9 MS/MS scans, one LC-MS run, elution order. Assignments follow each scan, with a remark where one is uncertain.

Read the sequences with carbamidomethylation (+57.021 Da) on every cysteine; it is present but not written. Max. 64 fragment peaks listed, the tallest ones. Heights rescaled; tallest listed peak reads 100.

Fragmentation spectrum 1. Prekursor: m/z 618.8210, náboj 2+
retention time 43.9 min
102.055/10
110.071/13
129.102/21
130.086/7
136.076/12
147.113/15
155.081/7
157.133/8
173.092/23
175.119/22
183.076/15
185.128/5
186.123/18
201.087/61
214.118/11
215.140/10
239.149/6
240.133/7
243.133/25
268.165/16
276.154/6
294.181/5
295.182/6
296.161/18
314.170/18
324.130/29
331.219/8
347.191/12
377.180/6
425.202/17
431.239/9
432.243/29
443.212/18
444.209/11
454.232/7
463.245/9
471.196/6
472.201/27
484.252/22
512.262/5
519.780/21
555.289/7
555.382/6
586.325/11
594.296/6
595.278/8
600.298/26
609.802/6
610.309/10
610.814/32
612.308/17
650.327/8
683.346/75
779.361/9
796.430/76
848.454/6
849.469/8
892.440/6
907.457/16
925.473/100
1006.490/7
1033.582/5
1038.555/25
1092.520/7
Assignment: NVYLSEAERR (confidence 0.55)
Observed mass: 1235.627 Da
Explained peaks:
mz,ion
102.055,imm E
136.076,imm Y
175.119,y1
186.123,a2
214.118,b2
331.219,y2
377.180,b3
512.262,y8++
610.309,precursor-NH3++
1006.490,y8-NH3

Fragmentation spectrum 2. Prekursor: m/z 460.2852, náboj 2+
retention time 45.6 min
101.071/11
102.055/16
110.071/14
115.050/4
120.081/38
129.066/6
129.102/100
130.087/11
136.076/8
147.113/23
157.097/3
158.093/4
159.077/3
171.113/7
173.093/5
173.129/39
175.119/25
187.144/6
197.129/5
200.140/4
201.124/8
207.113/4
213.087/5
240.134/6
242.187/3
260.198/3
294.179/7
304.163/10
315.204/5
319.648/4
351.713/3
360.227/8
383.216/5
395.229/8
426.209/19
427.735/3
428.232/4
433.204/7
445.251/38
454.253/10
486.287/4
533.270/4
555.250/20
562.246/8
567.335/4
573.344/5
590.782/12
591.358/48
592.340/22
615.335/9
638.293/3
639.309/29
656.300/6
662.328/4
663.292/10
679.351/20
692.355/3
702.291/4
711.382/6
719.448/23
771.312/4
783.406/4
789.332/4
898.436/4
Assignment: SLKPVTFK (confidence 0.85)
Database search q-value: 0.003 | Observed mass: 918.556 Da
Explained peaks:
mz,ion
120.081,imm F
129.102,y1-H2O
130.087,y1-NH3
147.113,y1
173.129,a2
201.124,b2
294.179,y2
351.713,y6-NH3++
360.227,y6++
395.229,y3
573.344,y5-H2O
719.448,y6
Likely co-fragmented peptide: RGPDEM[+15.9949]SFGNVR/3 at m/z 460.88, with y1 175.119, b4 426.209, y4 445.251, b5 555.250, y6 679.351, b6 702.291

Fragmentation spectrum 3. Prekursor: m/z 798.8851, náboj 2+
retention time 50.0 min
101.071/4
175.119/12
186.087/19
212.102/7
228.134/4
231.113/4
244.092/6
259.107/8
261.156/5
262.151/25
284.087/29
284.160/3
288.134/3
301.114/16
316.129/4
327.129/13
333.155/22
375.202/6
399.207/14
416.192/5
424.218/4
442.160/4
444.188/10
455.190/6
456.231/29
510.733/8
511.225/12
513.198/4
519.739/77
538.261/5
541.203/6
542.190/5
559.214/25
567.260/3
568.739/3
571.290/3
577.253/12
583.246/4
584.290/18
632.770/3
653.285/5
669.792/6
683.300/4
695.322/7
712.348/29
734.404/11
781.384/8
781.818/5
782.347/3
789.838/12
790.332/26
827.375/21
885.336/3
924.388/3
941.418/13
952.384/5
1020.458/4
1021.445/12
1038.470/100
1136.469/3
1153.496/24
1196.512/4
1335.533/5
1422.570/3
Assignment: no confident match
Observed mass: 1595.756 Da

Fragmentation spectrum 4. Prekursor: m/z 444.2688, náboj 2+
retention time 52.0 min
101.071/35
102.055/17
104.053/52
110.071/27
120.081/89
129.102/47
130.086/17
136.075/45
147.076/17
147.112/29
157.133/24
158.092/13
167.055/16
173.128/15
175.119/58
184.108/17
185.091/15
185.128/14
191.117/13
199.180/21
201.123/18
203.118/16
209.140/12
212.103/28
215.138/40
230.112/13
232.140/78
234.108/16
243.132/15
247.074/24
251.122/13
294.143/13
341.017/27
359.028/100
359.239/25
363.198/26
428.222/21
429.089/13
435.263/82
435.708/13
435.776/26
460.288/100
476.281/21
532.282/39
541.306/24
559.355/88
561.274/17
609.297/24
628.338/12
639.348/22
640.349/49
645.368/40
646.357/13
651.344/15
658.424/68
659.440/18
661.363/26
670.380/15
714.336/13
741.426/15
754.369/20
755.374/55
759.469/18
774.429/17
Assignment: QTVVTLAR (confidence 0.50) or QTVVTIAR (confidence 0.50)
Observed mass: 886.523 Da
Explained peaks (first sequence):
mz,ion
101.071,a1
158.092,y1-NH3
175.119,y1
212.103,b2-H2O
230.112,b2
359.239,y3
435.263,precursor-H2O++
460.288,y4
559.355,y5
658.424,y6
759.469,y7
Likely co-fragmented peptide: MDYISTR/2 at m/z 443.21, with b2 247.074, y3 363.198, y4 476.281, y5 639.348, y6 754.369

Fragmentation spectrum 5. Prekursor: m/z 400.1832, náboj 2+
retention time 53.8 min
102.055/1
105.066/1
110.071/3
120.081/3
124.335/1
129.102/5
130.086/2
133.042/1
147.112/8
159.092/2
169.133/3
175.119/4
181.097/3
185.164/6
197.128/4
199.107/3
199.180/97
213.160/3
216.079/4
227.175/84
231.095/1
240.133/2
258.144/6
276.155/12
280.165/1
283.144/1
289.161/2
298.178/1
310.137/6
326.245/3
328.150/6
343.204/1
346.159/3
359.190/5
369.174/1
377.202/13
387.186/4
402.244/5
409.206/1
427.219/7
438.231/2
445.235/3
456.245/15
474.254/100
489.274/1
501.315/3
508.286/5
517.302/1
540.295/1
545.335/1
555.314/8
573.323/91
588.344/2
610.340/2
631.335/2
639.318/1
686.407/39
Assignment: no peptide assigned
Observed mass: 798.352 Da
Part of the spectrum fits: ILVPTEK/2 at m/z 400.25, with y1 147.112, b2 227.175, y2 276.155, b3 326.245, y3 377.202, y4 474.254, y5 573.323, y6 686.407

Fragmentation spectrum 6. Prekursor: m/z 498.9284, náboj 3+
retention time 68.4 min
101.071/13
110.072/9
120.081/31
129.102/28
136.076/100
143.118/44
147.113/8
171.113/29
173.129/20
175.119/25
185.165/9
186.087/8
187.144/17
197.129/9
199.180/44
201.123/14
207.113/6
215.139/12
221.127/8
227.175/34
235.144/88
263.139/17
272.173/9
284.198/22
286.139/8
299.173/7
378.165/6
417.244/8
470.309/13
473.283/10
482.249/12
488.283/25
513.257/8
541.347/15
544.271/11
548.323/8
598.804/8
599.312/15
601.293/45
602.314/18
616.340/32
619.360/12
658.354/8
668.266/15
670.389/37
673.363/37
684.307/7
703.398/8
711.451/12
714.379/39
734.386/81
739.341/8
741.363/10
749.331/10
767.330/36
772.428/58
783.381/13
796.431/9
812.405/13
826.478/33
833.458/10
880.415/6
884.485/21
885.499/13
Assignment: QGIPSSLADLNSHR (confidence 0.60) or AGAHTNDVIQALER (confidence 0.20)
Observed mass: 1493.763 Da
Explained peaks (first sequence):
mz,ion
101.071,a1
110.072,imm H
175.119,y1
186.087,b2
299.173,b3
513.257,y4
598.804,y11++
741.363,y6
812.405,y7
Likely co-fragmented peptide: YVDAIM[+15.9949]IR/2 at m/z 498.76, with b2 263.139, b3 378.165, y4 548.323, y5 619.360, y6 734.386, y7 833.458

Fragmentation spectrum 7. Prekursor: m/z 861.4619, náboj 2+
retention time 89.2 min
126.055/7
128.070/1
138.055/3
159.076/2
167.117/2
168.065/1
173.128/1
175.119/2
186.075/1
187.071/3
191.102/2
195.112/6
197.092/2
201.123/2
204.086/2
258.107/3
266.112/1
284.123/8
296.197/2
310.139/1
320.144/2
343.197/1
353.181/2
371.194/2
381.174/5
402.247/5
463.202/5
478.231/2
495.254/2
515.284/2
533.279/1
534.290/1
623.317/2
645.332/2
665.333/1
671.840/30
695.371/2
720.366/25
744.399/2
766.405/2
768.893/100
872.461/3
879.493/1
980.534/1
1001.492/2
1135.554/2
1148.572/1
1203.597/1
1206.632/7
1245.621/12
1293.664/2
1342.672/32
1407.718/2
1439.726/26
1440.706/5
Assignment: unknown
Observed mass: 1720.909 Da
Part of the spectrum fits: DAPPPPFEQVQDQVR/2 at m/z 861.93, with y1 175.119, b2 187.071, b3 284.123, b4 381.174, y3 402.247, b5 478.231, y5 645.332, y6 744.399, y7 872.461, y9 1148.572, y10 1245.621, y11 1342.672, y12 1439.726

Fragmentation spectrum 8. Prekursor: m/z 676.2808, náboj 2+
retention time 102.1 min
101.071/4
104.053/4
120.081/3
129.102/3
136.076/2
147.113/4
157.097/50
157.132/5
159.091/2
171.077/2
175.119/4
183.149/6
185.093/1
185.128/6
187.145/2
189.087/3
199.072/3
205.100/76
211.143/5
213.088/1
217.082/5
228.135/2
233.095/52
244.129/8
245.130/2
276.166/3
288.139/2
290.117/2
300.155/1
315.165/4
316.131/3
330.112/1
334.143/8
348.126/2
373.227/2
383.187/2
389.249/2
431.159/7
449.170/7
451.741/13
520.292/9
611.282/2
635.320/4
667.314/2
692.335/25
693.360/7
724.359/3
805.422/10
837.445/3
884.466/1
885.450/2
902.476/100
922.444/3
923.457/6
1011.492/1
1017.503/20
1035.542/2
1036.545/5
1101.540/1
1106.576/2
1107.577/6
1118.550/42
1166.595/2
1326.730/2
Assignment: none found
Observed mass: 1350.547 Da
Part of the spectrum fits: TMTDPLGDMLTR/2 at m/z 675.82, with y1 175.119, b2 233.095, y2 276.166, b3 334.143, y3 389.249, b4 449.170, y4 520.292, y5 635.320, y6 692.335, y7 805.422, y8 902.476, y9 1017.503, y10 1118.550

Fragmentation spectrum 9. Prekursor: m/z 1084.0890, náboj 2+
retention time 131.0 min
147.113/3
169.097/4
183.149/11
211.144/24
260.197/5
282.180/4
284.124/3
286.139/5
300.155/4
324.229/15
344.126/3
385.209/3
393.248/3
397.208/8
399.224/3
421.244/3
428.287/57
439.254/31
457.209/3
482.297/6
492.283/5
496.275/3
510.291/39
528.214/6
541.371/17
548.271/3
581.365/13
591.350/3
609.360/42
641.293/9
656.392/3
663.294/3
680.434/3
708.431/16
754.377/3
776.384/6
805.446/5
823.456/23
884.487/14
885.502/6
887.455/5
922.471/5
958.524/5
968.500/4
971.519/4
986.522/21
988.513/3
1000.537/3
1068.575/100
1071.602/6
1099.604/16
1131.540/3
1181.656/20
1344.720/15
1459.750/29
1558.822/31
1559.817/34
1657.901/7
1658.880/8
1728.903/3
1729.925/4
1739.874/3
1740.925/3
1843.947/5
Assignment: not identified
Observed mass: 2166.163 Da

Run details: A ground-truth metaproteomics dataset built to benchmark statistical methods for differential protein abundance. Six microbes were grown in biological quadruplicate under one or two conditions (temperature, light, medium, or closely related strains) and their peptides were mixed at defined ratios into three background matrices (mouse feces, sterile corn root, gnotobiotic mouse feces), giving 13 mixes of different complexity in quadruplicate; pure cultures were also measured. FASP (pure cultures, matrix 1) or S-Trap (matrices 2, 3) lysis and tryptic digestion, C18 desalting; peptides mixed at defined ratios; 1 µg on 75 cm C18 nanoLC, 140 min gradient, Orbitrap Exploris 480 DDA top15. Peptides were produced with trypsin as the protease. Mass spectrometer: Orbitrap Exploris 480. Fragmentation method: HCD.